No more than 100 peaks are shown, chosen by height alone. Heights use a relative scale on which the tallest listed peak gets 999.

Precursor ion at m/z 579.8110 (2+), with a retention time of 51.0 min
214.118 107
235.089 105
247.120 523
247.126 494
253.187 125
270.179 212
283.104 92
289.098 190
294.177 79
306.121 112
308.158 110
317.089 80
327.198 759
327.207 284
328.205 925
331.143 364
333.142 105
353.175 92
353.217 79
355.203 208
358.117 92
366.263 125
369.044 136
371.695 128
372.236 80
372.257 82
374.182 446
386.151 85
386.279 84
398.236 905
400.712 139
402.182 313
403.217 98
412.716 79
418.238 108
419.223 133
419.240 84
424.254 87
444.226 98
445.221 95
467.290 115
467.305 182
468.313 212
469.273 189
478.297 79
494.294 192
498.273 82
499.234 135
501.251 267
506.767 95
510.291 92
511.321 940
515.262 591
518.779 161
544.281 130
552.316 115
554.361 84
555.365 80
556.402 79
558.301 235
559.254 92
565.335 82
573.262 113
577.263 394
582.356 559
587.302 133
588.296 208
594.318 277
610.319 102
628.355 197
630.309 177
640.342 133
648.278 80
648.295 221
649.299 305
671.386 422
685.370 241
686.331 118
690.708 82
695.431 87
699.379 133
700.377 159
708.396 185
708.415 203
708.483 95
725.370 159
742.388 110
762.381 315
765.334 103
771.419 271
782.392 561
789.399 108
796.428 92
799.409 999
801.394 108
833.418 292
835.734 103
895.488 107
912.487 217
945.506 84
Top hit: NVLAIAC[+57.0215]GIVE
Confidence in the match: 0.99
Mods: carbamidomethylation on C7
Theoretical neutral mass: 1157.6114 Da
Precursor mass error: -3.4 ppm
Matched intensity: 37%
Cleavages seen: 8 of 10
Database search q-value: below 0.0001
Organism: Caulobacter vibrioides
Termini: one end was not made by the enzyme
Order not fixed by the main ion series: N1-V2, V10-E11
Matched peaks:
- 247.126: y2
- 577.263: y5
- 648.295: y6
- 945.506: y9
- 214.118: b2
- 327.207: b3
- 398.236: b4
- 511.321: b5
- 582.356: b6
- 742.388: b7
- 799.409: b8
- 912.487: b9
- 559.254: y5-18
- 494.294: b5-17
- 565.335: b6-17
- 725.370: b7-17
- 782.392: b8-17
- 554.361: a6
- 771.419: a8
- 270.179: internal-GIV
- 331.143: internal-C[+57.0215]GI
- 402.182: internal-IAC[+57.0215]G

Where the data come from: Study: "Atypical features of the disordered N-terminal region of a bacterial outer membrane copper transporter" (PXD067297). The sample originates from Caulobacter vibrioides NA1000. The sample: strain: NA1000; medium: PYE. Digestion was done with trypsin. The data come from timsTOF Pro.